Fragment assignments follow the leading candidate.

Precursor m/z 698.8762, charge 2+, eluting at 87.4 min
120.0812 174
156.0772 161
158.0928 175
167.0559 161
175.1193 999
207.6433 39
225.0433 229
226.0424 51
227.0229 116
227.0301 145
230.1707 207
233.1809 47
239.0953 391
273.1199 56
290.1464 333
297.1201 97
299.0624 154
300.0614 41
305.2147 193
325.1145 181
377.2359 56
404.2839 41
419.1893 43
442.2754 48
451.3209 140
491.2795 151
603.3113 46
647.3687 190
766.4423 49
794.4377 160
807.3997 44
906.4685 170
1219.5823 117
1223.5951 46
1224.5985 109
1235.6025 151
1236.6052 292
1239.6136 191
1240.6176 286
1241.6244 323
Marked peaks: 175.1193 (y(1)), 290.1464 (y(2)), 419.1893 (y(3)), 603.3113 (y(5)), 807.3997 (y(7)), 906.4685 (y(8)), 491.2795 (b(2)), 647.3687 (b(4)), 794.4377 (b(5)), 158.0928 (y(1)-NH3), 273.1199 (y(2)-NH3), 766.4423 (a(5)), 120.0812 (imm F), 305.2147 (cleaved tag)
Best candidate: (tmtpro)-GEVGFLAEDR
ID confidence: 0.99
Calculated monoisotopic mass: 1395.7319 Da
Explained intensity: 42%
Bond coverage: 7 of 9
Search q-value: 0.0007
From protein: DNA-binding protein SMUBP-2 (Ighmbp2, Q9EQN5)
Taxon: Rattus norvegicus
Residues whose order the peaks leave open: G1-E2, L6-A7

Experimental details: Organism: Rattus norvegicus. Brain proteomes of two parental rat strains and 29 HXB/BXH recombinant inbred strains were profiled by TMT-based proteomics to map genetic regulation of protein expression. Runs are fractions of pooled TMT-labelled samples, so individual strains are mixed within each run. Proteins were proteolysed with trypsin. These are HCD spectra acquired on Orbitrap Fusion.